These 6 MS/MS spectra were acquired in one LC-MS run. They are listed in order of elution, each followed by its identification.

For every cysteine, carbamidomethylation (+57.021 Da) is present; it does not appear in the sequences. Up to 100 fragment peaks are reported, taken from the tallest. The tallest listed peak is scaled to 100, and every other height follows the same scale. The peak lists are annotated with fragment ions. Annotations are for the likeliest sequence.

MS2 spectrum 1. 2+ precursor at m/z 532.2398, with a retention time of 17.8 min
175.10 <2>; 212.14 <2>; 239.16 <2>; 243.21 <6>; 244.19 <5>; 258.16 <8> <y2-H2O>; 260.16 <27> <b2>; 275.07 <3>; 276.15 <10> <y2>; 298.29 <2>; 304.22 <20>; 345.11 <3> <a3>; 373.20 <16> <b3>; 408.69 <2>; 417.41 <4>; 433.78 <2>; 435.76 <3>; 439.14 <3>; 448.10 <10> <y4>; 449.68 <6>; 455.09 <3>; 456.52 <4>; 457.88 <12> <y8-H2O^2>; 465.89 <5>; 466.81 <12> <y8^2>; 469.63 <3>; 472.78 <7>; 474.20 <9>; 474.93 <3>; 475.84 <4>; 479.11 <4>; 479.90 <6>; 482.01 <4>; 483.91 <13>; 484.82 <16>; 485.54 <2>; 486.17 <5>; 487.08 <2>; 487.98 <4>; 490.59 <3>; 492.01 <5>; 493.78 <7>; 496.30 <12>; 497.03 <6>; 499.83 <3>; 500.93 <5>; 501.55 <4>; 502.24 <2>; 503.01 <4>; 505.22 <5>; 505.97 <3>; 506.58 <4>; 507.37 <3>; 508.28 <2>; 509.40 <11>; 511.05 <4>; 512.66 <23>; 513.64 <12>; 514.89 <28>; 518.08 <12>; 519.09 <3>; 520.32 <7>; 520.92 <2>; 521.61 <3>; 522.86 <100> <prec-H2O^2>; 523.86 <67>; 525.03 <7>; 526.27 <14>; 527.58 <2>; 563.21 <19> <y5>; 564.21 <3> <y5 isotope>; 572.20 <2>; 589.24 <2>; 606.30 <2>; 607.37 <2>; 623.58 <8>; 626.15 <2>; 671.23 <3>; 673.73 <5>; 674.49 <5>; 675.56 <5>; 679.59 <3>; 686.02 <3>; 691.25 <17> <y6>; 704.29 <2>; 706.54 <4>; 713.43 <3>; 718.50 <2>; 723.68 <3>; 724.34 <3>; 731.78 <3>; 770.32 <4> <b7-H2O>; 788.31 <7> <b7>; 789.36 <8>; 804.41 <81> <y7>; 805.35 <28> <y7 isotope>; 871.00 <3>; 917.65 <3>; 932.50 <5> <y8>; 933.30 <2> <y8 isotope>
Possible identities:
1. MQIQN[+0.9840]GDEK (confidence 95%)
Molecular formula: C42H70N12O18S | Matched intensity: 43% | Bond coverage: 6 of 8 | Protein: tRNA uridine 5-carboxymethylaminomethyl modification enzyme MnmG (mnmG, A0ABT5UTR6) | Protein positions: 216-224

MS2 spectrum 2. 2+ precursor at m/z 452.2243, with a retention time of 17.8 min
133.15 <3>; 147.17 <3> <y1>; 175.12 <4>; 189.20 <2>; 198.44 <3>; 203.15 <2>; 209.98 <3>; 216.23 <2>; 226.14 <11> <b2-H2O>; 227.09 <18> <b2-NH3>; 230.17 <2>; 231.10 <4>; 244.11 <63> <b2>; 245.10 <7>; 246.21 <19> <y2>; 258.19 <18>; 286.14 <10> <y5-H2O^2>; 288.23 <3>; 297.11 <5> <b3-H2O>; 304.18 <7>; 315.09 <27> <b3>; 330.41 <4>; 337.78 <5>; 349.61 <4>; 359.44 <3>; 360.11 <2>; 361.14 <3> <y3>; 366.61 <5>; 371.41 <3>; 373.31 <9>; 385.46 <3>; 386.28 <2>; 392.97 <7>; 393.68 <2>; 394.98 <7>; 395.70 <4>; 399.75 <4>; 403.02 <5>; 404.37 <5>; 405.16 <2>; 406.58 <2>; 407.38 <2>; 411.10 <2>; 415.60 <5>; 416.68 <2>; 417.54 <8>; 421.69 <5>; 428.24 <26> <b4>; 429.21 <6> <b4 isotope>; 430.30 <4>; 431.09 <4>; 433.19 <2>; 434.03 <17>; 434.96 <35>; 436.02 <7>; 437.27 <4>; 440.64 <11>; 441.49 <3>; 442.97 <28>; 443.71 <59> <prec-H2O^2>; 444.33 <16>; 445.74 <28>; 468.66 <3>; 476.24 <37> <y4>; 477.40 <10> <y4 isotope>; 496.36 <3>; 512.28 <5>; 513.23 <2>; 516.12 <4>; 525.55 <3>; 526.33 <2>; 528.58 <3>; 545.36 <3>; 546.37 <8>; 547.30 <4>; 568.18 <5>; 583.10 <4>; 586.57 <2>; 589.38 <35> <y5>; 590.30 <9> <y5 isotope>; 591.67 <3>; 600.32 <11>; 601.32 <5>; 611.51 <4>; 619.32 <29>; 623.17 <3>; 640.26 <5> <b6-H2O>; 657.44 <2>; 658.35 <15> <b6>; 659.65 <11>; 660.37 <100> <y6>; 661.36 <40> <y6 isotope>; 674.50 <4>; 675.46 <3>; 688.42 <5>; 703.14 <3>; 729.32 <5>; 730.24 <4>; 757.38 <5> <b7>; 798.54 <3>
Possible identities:
1. DQALN[+0.9840]DVK (confidence 99%)
Molecular formula: C37H62N10O16 | Matched intensity: 52% | Bond coverage: 6 of 7

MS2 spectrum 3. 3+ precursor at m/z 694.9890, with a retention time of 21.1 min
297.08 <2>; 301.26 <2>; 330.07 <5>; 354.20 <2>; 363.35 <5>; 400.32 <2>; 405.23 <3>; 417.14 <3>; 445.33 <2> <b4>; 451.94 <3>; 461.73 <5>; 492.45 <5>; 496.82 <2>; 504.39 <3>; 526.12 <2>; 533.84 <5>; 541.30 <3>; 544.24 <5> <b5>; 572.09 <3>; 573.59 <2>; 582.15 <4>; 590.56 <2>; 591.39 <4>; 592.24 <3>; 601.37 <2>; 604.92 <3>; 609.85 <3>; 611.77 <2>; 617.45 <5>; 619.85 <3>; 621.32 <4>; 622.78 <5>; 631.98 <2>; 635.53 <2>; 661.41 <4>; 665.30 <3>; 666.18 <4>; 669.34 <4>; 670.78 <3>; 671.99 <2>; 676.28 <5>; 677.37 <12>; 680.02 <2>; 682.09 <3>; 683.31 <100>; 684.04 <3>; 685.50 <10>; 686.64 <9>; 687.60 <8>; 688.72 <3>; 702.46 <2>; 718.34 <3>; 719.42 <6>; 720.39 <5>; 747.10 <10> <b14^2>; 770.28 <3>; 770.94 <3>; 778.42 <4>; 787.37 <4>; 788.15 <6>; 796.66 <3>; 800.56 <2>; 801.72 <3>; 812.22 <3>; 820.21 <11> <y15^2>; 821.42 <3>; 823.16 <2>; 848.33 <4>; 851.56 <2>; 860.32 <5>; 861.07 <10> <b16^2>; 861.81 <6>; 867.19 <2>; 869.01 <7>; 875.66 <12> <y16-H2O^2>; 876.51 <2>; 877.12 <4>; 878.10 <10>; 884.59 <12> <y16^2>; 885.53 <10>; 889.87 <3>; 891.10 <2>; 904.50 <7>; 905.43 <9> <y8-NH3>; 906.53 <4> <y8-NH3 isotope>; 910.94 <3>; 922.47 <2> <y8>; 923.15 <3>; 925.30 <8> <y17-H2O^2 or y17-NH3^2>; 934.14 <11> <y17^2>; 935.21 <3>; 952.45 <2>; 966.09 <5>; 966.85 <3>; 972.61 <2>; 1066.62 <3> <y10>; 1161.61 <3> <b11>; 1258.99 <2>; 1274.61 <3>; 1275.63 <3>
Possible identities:
1. N[+0.9840]TVEVTKEDGSTETVETDK (confidence 95%)
Molecular formula: C84H139N21O40 | Matched intensity: 19% | Bond coverage: 8 of 18

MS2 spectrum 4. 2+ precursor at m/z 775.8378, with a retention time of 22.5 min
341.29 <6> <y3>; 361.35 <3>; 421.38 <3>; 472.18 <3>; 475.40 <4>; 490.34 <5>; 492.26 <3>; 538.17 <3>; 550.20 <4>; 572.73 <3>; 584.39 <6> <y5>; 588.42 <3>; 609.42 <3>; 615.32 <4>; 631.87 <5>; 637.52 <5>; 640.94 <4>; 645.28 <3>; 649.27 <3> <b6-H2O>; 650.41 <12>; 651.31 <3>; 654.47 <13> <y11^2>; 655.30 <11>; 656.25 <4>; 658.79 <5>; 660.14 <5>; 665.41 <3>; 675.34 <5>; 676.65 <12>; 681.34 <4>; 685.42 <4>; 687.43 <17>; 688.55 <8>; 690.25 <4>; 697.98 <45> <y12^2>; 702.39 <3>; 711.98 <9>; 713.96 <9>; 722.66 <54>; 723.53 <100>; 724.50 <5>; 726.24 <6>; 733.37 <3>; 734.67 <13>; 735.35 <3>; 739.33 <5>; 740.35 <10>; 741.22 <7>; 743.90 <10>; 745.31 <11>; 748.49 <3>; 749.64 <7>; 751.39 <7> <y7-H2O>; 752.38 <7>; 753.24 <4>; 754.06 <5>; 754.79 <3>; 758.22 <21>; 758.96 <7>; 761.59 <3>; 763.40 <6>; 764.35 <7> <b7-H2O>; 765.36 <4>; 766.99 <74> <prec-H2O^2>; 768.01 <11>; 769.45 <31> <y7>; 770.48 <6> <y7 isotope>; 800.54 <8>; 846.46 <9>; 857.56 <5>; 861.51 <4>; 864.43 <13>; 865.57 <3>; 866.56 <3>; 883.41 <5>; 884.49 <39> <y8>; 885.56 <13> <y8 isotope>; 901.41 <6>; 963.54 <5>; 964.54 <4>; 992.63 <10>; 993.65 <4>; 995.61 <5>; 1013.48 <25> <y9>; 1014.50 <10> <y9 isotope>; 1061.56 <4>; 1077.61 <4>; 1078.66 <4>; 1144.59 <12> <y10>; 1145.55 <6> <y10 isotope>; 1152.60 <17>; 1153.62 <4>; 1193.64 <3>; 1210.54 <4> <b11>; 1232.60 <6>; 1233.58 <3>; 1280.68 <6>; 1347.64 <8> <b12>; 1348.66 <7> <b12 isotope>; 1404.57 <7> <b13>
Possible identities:
1. GVSYMEN[+0.9840]NAGWHGK (confidence 95%)
Molecular formula: C67H95N19O22S | Matched intensity: 35% | Bond coverage: 10 of 13

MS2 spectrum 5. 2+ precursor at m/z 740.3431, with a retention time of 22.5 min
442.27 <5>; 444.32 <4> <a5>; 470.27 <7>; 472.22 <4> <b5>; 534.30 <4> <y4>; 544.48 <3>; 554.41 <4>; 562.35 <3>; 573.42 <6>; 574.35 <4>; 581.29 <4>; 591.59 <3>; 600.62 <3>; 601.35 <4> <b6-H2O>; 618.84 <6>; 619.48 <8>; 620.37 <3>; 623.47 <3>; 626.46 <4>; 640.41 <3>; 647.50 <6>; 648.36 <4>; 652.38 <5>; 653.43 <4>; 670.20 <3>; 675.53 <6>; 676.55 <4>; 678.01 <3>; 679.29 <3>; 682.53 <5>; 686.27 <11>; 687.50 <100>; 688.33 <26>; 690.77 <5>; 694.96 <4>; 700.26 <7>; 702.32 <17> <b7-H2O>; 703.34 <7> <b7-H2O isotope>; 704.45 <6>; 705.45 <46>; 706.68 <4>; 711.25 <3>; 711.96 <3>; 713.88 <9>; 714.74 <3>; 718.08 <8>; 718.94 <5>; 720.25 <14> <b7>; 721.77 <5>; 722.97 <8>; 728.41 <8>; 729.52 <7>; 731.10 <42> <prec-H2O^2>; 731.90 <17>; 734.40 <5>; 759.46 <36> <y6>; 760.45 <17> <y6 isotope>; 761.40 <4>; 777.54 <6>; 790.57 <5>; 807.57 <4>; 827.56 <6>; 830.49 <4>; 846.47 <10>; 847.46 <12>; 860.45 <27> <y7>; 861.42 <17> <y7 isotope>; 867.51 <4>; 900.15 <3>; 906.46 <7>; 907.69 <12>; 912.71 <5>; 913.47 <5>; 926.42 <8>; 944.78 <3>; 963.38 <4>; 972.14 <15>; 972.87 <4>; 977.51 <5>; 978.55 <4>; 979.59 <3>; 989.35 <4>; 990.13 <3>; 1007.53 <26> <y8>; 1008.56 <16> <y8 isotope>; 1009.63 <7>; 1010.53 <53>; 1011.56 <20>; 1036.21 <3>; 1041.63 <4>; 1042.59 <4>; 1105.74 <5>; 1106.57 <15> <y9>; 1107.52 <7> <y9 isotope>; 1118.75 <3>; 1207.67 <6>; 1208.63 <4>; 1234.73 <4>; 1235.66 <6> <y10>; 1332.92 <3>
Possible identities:
1. GEGEVFTPQETER as its M+1 isotope (confidence 99%)
Molecular formula: C62H95N17O25 | Matched intensity: 29% | Bond coverage: 6 of 12

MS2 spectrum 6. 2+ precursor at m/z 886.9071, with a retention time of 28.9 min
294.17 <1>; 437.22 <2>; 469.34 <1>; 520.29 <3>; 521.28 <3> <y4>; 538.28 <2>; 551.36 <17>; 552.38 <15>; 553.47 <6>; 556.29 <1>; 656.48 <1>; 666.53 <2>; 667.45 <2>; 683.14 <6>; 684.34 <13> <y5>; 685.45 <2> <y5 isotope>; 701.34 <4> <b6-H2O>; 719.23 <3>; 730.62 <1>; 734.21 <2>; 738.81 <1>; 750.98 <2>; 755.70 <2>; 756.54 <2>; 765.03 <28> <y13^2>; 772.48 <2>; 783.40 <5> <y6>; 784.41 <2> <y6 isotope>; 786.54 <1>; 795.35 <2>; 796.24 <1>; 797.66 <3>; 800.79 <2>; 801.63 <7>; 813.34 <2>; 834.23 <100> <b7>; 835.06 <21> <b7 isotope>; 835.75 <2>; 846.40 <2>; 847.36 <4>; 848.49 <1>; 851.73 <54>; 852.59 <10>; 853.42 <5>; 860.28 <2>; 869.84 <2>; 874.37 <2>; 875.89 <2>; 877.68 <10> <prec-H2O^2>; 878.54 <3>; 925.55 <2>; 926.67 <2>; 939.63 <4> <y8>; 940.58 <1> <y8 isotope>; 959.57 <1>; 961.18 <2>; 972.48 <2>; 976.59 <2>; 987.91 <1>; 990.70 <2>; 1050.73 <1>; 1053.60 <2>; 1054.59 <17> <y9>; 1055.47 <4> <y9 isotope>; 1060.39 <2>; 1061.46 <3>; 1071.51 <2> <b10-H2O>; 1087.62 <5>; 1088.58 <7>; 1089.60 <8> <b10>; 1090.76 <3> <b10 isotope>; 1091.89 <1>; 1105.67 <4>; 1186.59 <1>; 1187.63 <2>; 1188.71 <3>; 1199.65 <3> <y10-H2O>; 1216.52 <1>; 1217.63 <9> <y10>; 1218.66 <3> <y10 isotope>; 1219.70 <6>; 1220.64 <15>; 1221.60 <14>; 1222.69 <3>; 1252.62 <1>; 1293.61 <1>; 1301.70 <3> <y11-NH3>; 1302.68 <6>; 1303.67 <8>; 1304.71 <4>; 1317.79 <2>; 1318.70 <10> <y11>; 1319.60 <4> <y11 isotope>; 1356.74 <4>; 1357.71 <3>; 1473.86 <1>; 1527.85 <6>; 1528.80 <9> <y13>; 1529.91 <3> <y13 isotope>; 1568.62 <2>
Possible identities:
1. EDPITYN[+0.9840]GVVYNEMK (confidence 99%)
Molecular formula: C78H117N17O28S | Matched intensity: 47% | Bond coverage: 8 of 14

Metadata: Sample source (organism): Eubacterium limosum. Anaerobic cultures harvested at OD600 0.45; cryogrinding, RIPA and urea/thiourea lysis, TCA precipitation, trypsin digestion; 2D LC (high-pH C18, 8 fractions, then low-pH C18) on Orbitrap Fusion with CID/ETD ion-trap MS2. Sample details: strain: ATCC 8486; material: cells; medium: defined medium with 50 mM proline betaine; treatment: growth substrate proline betaine. Proteins were subjected to digestion with trypsin. The instrument in this experiment was Orbitrap Fusion. Expect fragment mass errors of up to 0.5 m/z.